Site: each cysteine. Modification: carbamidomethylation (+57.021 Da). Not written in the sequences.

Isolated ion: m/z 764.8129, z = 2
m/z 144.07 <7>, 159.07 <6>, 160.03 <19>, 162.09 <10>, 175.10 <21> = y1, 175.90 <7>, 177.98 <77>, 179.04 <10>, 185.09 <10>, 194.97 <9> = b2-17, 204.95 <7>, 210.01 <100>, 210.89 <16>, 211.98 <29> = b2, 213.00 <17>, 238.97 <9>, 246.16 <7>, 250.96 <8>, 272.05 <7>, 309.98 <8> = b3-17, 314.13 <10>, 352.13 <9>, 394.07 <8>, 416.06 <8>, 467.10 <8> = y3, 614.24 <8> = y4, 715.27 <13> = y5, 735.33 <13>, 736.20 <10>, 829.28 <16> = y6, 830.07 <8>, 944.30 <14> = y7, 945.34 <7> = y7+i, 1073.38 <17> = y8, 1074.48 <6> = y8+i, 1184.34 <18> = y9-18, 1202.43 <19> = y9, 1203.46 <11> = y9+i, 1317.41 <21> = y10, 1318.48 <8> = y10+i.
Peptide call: NPDEEDNTFYER, 99%
Modifications: none
Calculated monoisotopic mass: 1527.6114 Da
Intensity explained: 38%
Bonds covered: 9 of 11
Neutral mass: 1527.611 Da
Order not shown by the fragments: N1-P2, Y10-E11

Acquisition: Digestion protease: trypsin. Method used for fragmentation: HCD. Fragment tolerance: 0.5 m/z.